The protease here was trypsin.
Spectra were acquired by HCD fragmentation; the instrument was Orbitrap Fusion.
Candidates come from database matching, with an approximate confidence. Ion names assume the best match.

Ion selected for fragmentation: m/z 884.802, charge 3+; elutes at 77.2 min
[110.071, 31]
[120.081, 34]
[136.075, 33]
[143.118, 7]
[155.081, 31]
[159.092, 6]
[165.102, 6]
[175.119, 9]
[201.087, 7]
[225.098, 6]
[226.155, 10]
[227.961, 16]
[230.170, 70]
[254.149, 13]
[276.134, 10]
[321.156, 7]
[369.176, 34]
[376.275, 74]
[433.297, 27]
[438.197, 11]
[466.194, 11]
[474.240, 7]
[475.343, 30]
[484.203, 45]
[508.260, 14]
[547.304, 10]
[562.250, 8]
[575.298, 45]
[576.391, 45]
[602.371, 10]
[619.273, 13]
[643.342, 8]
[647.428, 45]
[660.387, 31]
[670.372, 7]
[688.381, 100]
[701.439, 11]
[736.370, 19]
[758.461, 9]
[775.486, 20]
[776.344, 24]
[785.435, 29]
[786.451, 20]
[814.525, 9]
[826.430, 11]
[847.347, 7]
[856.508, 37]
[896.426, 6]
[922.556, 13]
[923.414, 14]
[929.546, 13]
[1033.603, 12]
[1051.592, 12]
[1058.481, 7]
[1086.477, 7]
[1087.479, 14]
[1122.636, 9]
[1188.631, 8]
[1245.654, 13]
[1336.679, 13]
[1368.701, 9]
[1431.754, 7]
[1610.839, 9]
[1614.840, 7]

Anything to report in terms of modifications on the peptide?
Yes, this peptide carries a TMT 6/10/11-plex tag on the N-terminus and a TMT 6/10/11-plex tag on K21.

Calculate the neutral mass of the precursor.
2651.384 Da, calculated as (m/z − 1.00728) × 3.

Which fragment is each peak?
376.275 is y(1), 475.343 is y(2), 576.391 is y(3), 647.428 is y(4), 775.486 is y(5), 922.556 is y(6), 1051.592 is y(7), 1122.636 is y(8), 575.298 is b(4), 688.381 is b(5), 785.435 is b(6), 758.461 is y(5)-NH3, 670.372 is b(5)-H2O, 547.304 is a(4), 660.387 is a(5), 155.081 is int. PG, 201.087 is int. AE, 254.149 is int. VPG, 276.134 is int. FQ, 369.176 is int. PGVD, 484.203 is int. PGVDD, 120.081 is immonium F, 136.075 is immonium Y, 230.170 is cleaved tag

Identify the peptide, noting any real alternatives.
1. (+229.16)-SNGSLPVPGVDDYAEFQATVK(+229.16) (high)

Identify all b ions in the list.
b4, b5 and b6.

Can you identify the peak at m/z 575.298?
What appears at m/z 575.298 is b(4), namely the first 4 residues (SNGS), charge 1+.